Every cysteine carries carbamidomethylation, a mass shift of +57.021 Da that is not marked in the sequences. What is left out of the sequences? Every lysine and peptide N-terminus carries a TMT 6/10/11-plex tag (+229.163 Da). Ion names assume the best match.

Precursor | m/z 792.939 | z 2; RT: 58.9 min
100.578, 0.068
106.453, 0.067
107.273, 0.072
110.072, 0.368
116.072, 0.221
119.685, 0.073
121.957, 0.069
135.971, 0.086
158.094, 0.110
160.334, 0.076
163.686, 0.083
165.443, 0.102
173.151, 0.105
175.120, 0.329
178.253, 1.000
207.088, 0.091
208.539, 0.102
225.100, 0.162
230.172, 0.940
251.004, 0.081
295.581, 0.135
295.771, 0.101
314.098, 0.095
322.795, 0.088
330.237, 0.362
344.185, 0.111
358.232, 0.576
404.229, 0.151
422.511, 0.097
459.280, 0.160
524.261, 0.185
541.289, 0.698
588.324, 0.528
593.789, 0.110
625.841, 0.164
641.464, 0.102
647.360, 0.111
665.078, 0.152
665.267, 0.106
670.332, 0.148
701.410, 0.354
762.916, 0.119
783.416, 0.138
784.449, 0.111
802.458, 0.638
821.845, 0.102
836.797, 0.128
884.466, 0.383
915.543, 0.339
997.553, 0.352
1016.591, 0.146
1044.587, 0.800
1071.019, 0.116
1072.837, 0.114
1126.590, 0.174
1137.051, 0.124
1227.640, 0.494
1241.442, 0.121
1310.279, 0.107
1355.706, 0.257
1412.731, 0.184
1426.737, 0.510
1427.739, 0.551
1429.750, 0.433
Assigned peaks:
m/z 110.072: immonium H
m/z 158.094: y1-NH3
m/z 175.120: y1
m/z 207.088: int(HS-H2O)
m/z 225.100: int(HS)
m/z 230.172: whole tag
m/z 330.237: a1
m/z 344.185: int(TEI)
m/z 358.232: b1
m/z 404.229: y4
m/z 459.280: b2
m/z 524.261: y5-NH3
m/z 541.289: y5
m/z 588.324: b3
m/z 625.841: b9-H2O^2
m/z 670.332: y6
m/z 701.410: b4
m/z 783.416: y7
m/z 784.449: b5-H2O
m/z 802.458: b5
m/z 884.466: y8
m/z 915.543: b6
m/z 997.553: y9
m/z 1016.591: a7
m/z 1044.587: b7
m/z 1126.590: y10
m/z 1227.640: y11
Top candidate: QTEITLEHSAAR
Match probability: 99%
Chemical formula: C64[13C]4H114N19[15N]O23; Calculated monoisotopic mass: 1583.8470 Da; Bond coverage: 9 of 11; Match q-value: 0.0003; From protein: Cytidylate kinase (cmk, B8G2Q5); Residues: 65-76; Species: Desulfitobacterium hafniense; Neutral mass: 1583.863 Da; Order not shown by the fragments: S9-A11

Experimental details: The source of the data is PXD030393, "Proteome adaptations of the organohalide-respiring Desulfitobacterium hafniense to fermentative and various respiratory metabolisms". Species: Desulfitobacterium hafniense DCB-2. Sample conditions: strain: DCB-2; material: cells; extract: OFF-Gel peptide fraction; fraction: 05. Proteins were proteolysed with trypsin. Spectra were recorded on Orbitrap Fusion Lumos using HCD fragmentation.